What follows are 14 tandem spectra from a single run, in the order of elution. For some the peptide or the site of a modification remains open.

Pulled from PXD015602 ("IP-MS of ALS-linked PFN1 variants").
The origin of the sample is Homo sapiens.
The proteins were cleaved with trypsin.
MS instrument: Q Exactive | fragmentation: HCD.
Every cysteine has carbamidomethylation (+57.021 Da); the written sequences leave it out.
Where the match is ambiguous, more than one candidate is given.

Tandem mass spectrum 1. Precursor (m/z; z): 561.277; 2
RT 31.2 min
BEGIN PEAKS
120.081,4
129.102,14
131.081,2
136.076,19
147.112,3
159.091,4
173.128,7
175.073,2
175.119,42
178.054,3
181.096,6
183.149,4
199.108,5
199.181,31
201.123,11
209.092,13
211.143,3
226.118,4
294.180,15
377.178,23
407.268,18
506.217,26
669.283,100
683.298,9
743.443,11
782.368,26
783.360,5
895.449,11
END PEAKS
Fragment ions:
  136.076 Y immonium
  175.119 y1
  183.149 internal-PL-CO
  199.108 a2
  209.092 b2-H2O
  211.143 internal-PL
  377.178 y3
  506.217 y4
  669.283 y5
  782.368 y6
  895.449 y7
Likeliest peptide: EPLIYESDR, probability 99%

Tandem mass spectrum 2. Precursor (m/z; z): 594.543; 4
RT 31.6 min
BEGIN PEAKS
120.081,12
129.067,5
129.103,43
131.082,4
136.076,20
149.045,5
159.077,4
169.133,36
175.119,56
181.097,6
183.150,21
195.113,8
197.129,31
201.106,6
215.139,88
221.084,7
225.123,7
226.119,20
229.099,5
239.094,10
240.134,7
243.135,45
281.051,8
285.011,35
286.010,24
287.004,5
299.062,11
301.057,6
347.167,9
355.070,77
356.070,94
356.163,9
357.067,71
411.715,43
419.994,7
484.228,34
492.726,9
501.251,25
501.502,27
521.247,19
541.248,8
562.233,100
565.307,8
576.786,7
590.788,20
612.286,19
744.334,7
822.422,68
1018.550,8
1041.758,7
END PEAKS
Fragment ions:
  175.119 y1
  215.139 a2
  225.123 b2-H2O
  243.135 b2
  347.167 y3
  356.163 b3-H2O
  411.715 y7++
  484.228 y4
  501.251 y18++++
  501.502 y18++++ isotope
  612.286 y5
  822.422 y7
  1018.550 y9
Likeliest peptide: ELMPPQAGM(+15.99)EKEPVPLQHGDR, probability 80%; else ELM(+15.99)PPQAGMEKEPVPLQHGDR, probability 10%
Too few site-determining ions to place the modification firmly.

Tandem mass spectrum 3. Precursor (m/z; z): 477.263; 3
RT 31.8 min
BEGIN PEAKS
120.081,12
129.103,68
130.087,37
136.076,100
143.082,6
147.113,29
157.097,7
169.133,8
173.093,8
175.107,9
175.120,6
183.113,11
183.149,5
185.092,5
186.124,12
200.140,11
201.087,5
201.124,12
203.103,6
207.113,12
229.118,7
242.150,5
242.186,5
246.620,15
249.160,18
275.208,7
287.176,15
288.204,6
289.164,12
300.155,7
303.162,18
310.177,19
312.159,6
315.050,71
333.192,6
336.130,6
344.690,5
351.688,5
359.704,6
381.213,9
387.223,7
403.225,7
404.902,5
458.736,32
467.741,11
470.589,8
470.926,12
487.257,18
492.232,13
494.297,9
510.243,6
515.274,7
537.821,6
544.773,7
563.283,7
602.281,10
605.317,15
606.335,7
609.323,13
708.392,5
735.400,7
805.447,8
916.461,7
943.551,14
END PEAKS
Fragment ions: none made
Likeliest peptide: unidentified

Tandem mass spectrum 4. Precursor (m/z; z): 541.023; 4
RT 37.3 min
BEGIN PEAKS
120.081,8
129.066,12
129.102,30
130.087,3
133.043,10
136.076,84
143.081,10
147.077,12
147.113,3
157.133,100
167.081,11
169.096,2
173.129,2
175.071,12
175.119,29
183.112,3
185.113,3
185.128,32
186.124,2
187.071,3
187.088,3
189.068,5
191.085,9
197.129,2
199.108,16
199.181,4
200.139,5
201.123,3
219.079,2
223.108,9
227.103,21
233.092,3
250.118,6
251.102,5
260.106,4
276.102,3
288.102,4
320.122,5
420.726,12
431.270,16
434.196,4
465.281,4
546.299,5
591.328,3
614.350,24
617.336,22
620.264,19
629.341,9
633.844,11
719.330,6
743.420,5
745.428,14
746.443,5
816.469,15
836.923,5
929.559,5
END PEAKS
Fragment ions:
  129.066 internal-GA
  136.076 Y immonium
  147.077 internal-SS-CO
  157.133 a2
  173.129 internal-LS-CO
  175.071 internal-SS
  175.119 y1
  183.112 internal-LS-H2O
  185.128 b2
  187.071 internal-AD
  189.068 internal-MG
  191.085 internal-SM-CO
  200.139 internal-AK
  201.123 internal-LS
  219.079 internal-SM
  223.108 internal-YS-CO
  233.092 internal-YS-H2O
  251.102 internal-YS
  260.106 internal-MGA
  276.102 internal-SMG
  431.270 y3
  465.281 y8++
  546.299 y4
  617.336 y5
  633.844 y11++
  745.428 y6
  816.469 y7
  929.559 y8
Likeliest peptide: ALSSMGANYSSYLAKADQKR, probability 90%

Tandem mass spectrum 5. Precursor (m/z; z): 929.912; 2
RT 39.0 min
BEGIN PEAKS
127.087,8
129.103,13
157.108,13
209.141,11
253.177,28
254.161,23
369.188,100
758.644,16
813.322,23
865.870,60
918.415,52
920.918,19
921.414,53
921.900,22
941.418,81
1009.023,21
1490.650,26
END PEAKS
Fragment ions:
  129.103 y1-H2O
  813.322 y6
  918.415 b8
  920.918 parent-H2O++
  921.414 parent-NH3++
  941.418 y7
Likeliest peptide: VQHHM(+15.99)APTKDEFDCK, probability 60%

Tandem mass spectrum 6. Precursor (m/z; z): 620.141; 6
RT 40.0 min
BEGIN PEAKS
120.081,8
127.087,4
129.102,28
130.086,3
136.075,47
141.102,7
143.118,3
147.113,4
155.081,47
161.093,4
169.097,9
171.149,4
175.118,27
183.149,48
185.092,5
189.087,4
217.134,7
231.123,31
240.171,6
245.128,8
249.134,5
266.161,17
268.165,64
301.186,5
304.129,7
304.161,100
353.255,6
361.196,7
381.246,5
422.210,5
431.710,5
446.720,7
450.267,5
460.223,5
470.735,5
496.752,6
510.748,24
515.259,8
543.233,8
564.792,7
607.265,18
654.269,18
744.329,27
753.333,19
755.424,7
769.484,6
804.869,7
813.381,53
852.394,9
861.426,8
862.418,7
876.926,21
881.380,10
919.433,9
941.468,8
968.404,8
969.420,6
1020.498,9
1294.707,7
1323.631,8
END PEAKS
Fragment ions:
  120.081 F immonium
  127.087 internal-PG-CO
  136.075 Y immonium
  141.102 internal-PA-CO
  155.081 internal-PG
  169.097 internal-PA
  175.118 y1
  185.092 internal-SP
  189.087 internal-TS
  217.134 internal-PF-CO
  245.128 internal-PF
  249.134 b2-NH3
  266.161 b2
  268.165 internal-PAV
  304.161 y2
  381.246 internal-IPGL
  422.210 b7-H2O++
  470.735 b8-H2O++
  515.259 b9++
  564.792 b10++
  607.265 y5
  744.329 y6
  804.869 y14-NH3++
  813.381 y14++
  861.426 b7
  876.926 b16++
  881.380 y7
  968.404 y8
Likeliest peptide: KHPFYTSPAVVMAHGEQPIPGLINYSHHSTDER, probability 90%

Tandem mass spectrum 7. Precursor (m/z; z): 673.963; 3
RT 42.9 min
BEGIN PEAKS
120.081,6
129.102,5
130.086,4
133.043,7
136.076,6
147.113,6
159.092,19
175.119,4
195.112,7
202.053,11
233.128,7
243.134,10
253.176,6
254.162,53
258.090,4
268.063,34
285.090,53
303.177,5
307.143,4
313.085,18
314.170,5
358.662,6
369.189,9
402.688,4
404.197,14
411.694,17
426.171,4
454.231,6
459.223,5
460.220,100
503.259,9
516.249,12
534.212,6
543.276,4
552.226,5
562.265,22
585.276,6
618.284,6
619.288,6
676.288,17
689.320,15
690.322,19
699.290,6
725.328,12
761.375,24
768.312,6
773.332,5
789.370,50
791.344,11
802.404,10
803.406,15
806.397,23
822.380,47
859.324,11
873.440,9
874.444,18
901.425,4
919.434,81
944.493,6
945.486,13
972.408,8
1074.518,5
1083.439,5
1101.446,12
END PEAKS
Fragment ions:
  175.119 y1
  503.259 y5
  618.284 y6
  768.312 b8-H2O
Likeliest peptide: AVAEEDNGSIGEETDSSPGR, probability 20%; else REEEFDLFMRMDMDR, probability 15%
The evidence is split between these peptides.
Likely also present: ASLEAAIADAEQR (2+, m/z 672.84): y2 303.177, b6 543.276, y6 689.320, y7 802.404, y8 873.440

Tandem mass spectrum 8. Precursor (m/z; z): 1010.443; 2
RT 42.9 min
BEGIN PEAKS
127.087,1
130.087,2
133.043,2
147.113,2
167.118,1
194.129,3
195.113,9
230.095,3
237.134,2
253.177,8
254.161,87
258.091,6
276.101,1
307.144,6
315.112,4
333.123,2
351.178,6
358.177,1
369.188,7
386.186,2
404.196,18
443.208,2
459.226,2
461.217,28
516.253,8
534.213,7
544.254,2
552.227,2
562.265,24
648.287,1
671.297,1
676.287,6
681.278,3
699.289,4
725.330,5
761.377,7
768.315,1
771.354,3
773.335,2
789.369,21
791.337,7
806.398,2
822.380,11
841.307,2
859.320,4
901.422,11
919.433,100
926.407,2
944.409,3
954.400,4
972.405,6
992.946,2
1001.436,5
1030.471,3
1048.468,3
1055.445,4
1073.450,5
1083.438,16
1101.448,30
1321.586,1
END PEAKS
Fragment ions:
  534.213 internal-MRMD
  791.337 b12-H2O++
  901.422 b7-H2O
  919.433 b7
  954.400 y7
  1001.436 parent-H2O++
  1048.468 b8-H2O
  1083.438 y8-H2O
  1101.448 y8
Likeliest peptide: REEEFDLFMRMDMDR, probability 25%

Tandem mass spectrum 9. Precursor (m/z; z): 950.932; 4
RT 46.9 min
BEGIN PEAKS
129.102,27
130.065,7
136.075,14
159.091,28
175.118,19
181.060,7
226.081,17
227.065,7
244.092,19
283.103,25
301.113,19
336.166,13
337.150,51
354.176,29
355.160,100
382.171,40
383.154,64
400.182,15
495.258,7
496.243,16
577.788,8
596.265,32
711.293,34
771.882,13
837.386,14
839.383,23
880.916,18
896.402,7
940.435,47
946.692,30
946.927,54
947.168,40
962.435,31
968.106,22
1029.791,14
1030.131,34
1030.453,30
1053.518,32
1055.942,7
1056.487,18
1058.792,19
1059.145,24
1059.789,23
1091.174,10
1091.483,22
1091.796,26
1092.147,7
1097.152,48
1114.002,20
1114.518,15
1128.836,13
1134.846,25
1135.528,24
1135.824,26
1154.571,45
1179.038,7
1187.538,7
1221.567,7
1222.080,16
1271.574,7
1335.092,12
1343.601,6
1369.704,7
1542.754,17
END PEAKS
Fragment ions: none made
Likeliest peptide: unidentified

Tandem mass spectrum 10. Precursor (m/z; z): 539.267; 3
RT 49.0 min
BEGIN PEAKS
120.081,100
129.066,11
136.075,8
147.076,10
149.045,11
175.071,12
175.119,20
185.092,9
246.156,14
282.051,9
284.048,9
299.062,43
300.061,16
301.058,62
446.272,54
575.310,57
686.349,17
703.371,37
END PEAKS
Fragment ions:
  120.081 F immonium
  147.076 a2
  175.071 b2
  175.119 y1
  246.156 y2
  446.272 y4
  575.310 y5
  686.349 y6-NH3
  703.371 y6
Likeliest peptide: SSTTFFELQESIAR, probability 90%

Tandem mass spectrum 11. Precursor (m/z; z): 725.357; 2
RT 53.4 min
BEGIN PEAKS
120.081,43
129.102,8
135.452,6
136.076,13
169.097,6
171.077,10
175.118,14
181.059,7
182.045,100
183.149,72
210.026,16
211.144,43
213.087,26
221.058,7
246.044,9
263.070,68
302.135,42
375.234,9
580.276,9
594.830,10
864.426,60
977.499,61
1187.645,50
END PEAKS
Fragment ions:
  175.118 y1
  263.070 b2
  375.234 y3
  864.426 y7
  977.499 y8
  1187.645 y10
Likeliest peptide: DM(+15.99)PLLSCLESLR, probability 90%

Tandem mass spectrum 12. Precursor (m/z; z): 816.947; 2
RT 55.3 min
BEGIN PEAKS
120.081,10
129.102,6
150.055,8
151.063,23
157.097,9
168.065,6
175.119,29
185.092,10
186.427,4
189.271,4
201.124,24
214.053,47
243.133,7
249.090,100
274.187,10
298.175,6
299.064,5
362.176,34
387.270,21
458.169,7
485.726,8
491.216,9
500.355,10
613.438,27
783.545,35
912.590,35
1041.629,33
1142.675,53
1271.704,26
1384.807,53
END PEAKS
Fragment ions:
  175.119 y1
  185.092 b2-CH4SO
  243.133 internal-LE
  249.090 b2
  274.187 y2
  298.175 b3-CH4SO
  362.176 b3
  387.270 y3
  491.216 b4
  500.355 y4
  613.438 y5
  783.545 y7
  912.590 y8
  1041.629 y9
  1142.675 y10
  1384.807 y12
Likeliest peptide: TM(+15.99)LETEEGILLLVR, probability 99%

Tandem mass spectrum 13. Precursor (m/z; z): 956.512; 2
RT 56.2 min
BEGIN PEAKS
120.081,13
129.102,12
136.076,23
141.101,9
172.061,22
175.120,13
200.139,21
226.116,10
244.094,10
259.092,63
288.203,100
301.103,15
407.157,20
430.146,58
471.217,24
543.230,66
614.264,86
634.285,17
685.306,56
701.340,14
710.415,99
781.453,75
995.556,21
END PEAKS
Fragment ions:
  136.076 Y immonium
  175.120 y1
  200.139 a2
  244.094 internal-NE
  288.203 y2
  407.157 internal-NEY
  471.217 b4
  634.285 b5
  710.415 y6
  781.453 y7
  995.556 y9
Likeliest peptide: NINEYLAVVDAPPLDLR, probability 90%

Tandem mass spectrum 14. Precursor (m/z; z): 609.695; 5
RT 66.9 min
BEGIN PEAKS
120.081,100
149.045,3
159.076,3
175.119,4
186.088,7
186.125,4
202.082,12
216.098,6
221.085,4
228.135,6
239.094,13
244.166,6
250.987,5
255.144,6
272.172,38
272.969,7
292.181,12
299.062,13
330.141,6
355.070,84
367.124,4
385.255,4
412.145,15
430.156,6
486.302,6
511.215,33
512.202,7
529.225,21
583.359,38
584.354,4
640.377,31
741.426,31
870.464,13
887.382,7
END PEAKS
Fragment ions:
  120.081 F immonium
  159.076 internal-AS
  175.119 y1
  186.088 internal-AN
  202.082 internal-NS
  216.098 internal-SQ
  228.135 internal-LN
  255.144 y2-NH3
  272.172 y2
  292.181 y5++
  330.141 internal-NSQ
  385.255 y3
  412.145 b4-H2O
  430.156 b4
  486.302 y4
  511.215 b5-H2O
  512.202 b5-NH3
  529.225 b5
  583.359 y5
  640.377 y6
  741.426 y7
  870.464 y8
  887.382 b9-H2O
Likeliest peptide: EDANVFASAMM(+15.99)HALEVLNSQETGPTLPR, probability 50%; else EDANVFASAM(+15.99)MHALEVLNSQETGPTLPR, probability 40%
Too few site-determining ions to place the modification firmly.